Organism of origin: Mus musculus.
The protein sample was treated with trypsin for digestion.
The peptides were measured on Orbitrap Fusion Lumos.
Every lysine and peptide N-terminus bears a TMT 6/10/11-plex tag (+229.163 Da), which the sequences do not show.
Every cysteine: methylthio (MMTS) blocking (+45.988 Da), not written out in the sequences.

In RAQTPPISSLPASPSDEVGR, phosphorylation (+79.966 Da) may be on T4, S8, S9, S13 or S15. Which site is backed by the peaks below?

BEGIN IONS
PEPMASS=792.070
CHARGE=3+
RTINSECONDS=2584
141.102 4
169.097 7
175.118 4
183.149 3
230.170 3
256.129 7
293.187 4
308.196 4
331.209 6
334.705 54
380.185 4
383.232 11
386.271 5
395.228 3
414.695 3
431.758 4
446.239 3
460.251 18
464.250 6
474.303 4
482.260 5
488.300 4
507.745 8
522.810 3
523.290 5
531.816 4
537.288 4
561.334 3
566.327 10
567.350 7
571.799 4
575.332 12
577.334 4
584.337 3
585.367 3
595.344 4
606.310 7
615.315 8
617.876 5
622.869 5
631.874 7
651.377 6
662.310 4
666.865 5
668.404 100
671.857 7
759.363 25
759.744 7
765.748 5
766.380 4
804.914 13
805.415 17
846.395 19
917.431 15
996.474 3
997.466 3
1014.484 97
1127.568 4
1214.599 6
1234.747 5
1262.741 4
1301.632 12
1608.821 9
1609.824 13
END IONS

With the modification at T4, the peptide reads RAQT(+79.97)PPISSLPASPSDEVGR. T4 accounts for y16^2 at 804.914, y13 at 1301.632 and y16 at 1608.821, which S8 cannot do. Placement on T4 fits y16^2 at 804.914, y13 at 1301.632 and y16 at 1608.821; placement on S9 does not. With the modification on T4 there is a fit to y8 at 846.395, y9 at 917.431 and y10 at 1014.484; with it on S13 there is not.

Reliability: 99%
Matched peaks:
* 141.102 = int. PA-CO
* 169.097 = int. PA
* 175.118 = y1
* 230.170 = intact tag
* 256.129 = int. PAS
* 293.187 = b3^2
* 308.196 = int. PPI
* 331.209 = y3
* 334.705 = b4-H3PO4^2
* 380.185 = y7^2
* 383.232 = b5-H3PO4^2
* 386.271 = b1
* 395.228 = int. PPIS
* 414.695 = y8-H2O^2
* 431.758 = b6-H3PO4^2
* 460.251 = y4
* 482.260 = int. PPISS
* 488.300 = b7-H3PO4^2
* 507.745 = y10^2
* 531.816 = b8-H3PO4^2
* 537.288 = b7^2
* 571.799 = b8-H2O^2
* 575.332 = b9-H3PO4^2
* 585.367 = b3
* 595.344 = int. PPISSL
* 615.315 = b9-H2O^2
* 631.874 = b10-H3PO4^2
* 662.310 = y6
* 668.404 = b4-H3PO4
* 671.857 = b10-H2O^2
* 759.363 = y7
* 766.380 = b4
* 804.914 = y16^2
* 805.415 = y16^2 M+1
* 846.395 = y8
* 917.431 = y9
* 996.474 = y10-H2O
* 997.466 = y10-NH3
* 1014.484 = y10
* 1127.568 = y11
* 1214.599 = y12
* 1262.741 = b10-H3PO4
* 1301.632 = y13
* 1608.821 = y16
* 1609.824 = y16 M+1